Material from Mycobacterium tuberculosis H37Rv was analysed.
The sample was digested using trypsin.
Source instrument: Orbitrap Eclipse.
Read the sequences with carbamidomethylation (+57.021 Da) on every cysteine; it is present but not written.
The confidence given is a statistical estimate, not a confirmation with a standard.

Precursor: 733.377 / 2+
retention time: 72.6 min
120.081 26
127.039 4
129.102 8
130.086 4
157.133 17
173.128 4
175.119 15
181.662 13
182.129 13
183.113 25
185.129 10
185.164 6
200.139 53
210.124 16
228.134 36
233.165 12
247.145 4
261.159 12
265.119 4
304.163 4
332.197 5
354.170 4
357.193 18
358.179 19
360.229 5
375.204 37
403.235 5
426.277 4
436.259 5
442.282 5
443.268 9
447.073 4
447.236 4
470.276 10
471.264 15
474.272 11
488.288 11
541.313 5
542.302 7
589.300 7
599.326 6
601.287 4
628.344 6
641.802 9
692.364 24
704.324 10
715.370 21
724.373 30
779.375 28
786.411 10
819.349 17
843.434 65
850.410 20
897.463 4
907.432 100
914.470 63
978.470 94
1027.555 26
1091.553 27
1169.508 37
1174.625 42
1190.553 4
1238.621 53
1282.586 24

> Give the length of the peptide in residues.
The peptide has 14 residues.

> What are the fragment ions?
907.432 = y9, 978.470 = b10, 843.434 = y9-CH4SO, 914.470 = y10-CH4SO, 200.139 = a2, 1238.621 = y12, 1174.625 = y12-CH4SO, 375.204 = b3, 228.134 = b2, 724.373 = p-H2O^2+, 779.375 = y7, 1091.553 = y11, 120.081 = imm(F), 1027.555 = y11-CH4SO, 715.370 = y7-CH4SO, 850.410 = y8, 358.179 = b3-NH3, 357.193 = b3-H2O, 157.133 = internal LA-CO, 210.124 = b2-H2O, 175.119 = y1, 471.264 = b4-NH3, 233.165 = internal FL-CO, 261.159 = internal FL, 488.288 = b4, 470.276 = b4-H2O, 786.411 = y8-CH4SO, 185.129 = internal LA, 542.302 = b5-NH3, 628.344 = y6-CH4SO, 599.326 = b6-NH3, 332.197 = internal FLA, 541.313 = b5-H2O, 360.229 = internal VFL, 304.163 = y2, 247.145 = internal VF

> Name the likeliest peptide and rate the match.
QVFLAGASGM(ox)ALER
ID confidence: 99%

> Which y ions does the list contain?
y1, y2, y7, y8, y9, y11 and y12.

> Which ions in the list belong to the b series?
b2, b3, b4 and b10.